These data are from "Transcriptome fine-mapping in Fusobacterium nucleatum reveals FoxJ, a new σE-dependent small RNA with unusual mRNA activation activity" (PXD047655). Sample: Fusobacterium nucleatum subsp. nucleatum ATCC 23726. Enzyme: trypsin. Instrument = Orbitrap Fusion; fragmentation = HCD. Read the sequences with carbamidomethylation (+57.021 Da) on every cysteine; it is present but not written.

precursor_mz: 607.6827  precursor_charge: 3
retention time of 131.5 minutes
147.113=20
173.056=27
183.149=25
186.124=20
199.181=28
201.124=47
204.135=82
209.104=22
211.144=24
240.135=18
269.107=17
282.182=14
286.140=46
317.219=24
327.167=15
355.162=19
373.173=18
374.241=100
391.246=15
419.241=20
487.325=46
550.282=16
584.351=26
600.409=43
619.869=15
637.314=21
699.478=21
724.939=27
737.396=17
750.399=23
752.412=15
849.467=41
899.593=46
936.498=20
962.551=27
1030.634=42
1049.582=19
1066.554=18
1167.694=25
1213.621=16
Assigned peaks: 147.113 y1 +K, 204.135 y2 +G, 317.219 y3 +L, 374.241 y4 +G, 487.325 y5 +I, 600.409 y6 +L, 699.478 y7 +V, 899.593 y9 +SL, 1030.634 y10 +M, 1167.694 y11 +H, 584.351 y11 2+, 619.869 y12 2+ +A, 724.939 y14 2+ +PL, 173.056 b2 +GD, 286.140 b3 +L, 373.173 b4 +S, 186.124 y2-H2O, 355.162 b4-H2O, 183.149 int PL-CO, 201.124 int LS, 209.104 int AH, 211.144 int PL, 269.107 int HM, 282.182 int PLA, 419.241 int PLAH, 550.282 int PLAHM, 637.314 int PLAHMS
Candidate: GDLSPLAHMSLVLIGLGK - 99%
Modifications: none
Elemental formula: C82H141N21O23S
Precursor error: +1.8 ppm
Share of listed intensity explained: 76%
Cleavages seen: 14 of 17
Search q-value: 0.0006
From protein: Histidine ammonia-lyase 1 (hutH1, Q8RFC2)
Protein's organism: Fusobacterium nucleatum
Neutral mass: 1820.026 Da
Termini: one end was not made by the enzyme